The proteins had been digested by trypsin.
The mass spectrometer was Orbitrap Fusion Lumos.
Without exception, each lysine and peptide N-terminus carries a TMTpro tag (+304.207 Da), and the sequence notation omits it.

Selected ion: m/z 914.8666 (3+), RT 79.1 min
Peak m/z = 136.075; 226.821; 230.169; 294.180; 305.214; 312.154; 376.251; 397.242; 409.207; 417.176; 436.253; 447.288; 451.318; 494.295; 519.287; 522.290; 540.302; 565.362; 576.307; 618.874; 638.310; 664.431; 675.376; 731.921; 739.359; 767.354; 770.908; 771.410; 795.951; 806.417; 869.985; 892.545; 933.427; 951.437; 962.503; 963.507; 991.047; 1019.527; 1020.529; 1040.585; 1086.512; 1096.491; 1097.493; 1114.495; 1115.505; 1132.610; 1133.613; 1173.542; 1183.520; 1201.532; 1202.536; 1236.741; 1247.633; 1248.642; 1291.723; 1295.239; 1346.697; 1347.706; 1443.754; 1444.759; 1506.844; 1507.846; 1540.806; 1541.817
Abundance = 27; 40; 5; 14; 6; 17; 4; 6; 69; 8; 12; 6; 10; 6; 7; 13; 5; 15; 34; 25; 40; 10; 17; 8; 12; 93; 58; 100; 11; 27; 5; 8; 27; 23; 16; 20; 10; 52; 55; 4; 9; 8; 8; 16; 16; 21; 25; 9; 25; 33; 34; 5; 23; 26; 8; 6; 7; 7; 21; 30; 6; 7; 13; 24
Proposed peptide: AAIEKDPEQFIEVVNK
Confidence in the match: 90%
Molecular formula: C106[13C]21H207N23[15N]6O36 | Explained intensity: 9% | Backbone bonds with an ion: 9 of 15 | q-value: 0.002 | Protein match: Disulfide interchange protein (Bd0789, Q6MPQ8) | Species: Bdellovibrio bacteriovorus | Precursor neutral mass: 2741.578 Da | Peptide ends: one end was not made by the enzyme
Fragment assignments: 618.87 (b6^2), 565.36 (y2), 795.95 (b9^2), 451.32 (y1), 664.43 (y3), 892.55 (y5), 731.92 (b8^2), 1507.85 (y10 M+1), 1506.84 (y10), 305.21 (tag ion), 447.29 (b2), 1236.74 (b6), 376.25 (b1)